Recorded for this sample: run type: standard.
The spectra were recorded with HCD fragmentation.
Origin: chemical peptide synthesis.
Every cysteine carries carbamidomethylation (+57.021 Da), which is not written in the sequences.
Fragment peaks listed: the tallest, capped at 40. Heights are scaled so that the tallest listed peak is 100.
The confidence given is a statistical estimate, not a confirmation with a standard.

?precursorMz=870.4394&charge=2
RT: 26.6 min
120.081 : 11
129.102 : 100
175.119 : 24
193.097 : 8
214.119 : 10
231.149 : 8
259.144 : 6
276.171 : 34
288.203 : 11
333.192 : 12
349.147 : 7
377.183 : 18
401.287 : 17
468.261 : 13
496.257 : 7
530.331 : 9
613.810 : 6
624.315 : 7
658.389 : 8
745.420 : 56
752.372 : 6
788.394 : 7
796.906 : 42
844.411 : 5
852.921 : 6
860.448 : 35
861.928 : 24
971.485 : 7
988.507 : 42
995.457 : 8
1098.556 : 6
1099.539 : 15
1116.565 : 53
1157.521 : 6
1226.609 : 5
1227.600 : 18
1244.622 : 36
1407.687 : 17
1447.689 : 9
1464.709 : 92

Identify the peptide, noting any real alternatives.
FKGYQQQDSQELLR, probability 99%

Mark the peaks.
175.119: y1; 288.203: y2; 401.287: y3; 530.331: y4; 658.389: y5; 745.420: y6; 860.448: y7; 988.507: y8; 1116.565: y9; 1244.622: y10; 1407.687: y11; 1464.709: y12; 796.906: y13^2; 276.171: b2; 333.192: b3; 496.257: b4; 624.315: b5; 752.372: b6; 995.457: b8; 971.485: y8-NH3; 1098.556: y9-H2O; 1099.539: y9-NH3; 1226.609: y10-H2O; 1227.600: y10-NH3; 613.810: y10-H2O^2; 1447.689: y12-NH3; 788.394: y13-NH3^2; 259.144: b2-NH3; 468.261: a4; 861.928: precursor-NH3^2; 120.081: immonium F

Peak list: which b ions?
b2, b3, b4, b5, b6 and b8.

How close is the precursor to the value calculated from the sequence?
A theoretical m/z of 870.4392 puts the error at +0.2 ppm.

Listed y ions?
y1, y2, y3, y4, y5, y6, y7, y8, y9, y10, y11, y12 and y13.